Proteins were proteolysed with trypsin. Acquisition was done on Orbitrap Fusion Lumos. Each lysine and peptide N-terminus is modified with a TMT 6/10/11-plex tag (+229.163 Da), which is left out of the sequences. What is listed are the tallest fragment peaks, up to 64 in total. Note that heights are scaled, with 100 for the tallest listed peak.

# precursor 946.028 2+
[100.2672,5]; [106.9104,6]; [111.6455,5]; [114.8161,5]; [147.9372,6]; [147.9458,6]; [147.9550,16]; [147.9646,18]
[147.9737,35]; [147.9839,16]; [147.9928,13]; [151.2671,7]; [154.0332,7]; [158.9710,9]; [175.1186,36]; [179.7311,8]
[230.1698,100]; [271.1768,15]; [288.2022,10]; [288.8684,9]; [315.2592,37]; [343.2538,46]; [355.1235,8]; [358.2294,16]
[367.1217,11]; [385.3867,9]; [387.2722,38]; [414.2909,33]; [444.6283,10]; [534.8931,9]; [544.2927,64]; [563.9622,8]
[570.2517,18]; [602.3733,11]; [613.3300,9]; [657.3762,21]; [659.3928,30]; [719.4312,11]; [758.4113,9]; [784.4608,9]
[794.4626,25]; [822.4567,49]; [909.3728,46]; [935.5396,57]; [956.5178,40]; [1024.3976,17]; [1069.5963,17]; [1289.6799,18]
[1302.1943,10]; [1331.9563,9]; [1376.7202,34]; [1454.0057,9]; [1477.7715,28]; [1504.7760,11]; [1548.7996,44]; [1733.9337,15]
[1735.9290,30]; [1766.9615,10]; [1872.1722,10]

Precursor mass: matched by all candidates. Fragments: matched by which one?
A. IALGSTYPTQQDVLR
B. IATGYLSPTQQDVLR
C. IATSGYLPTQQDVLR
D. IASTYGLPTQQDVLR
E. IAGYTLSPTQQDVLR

C; IATSGYLPTQQDVLR. b and y ion matches: 11 for A, 12 for B, 17 for C, 15 for D and 11 for E.

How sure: 99%
Annotated peaks: 175.1186 -> y1, 288.2022 -> y2, 387.2722 -> y3, 758.4113 -> y6, 956.5178 -> y8, 1069.5963 -> y9, 1289.6799 -> y11, 1376.7202 -> y12, 1477.7715 -> y13, 1548.7996 -> y14, 343.2538 -> b1, 414.2909 -> b2, 602.3733 -> b4, 659.3928 -> b5, 822.4567 -> b6, 935.5396 -> b7, 1504.7760 -> b12, 271.1768 -> y2-17, 613.3300 -> y5-17, 315.2592 -> a1, 794.4626 -> a6, 570.2517 -> internal PTQQD, 230.1698 -> cleaved tag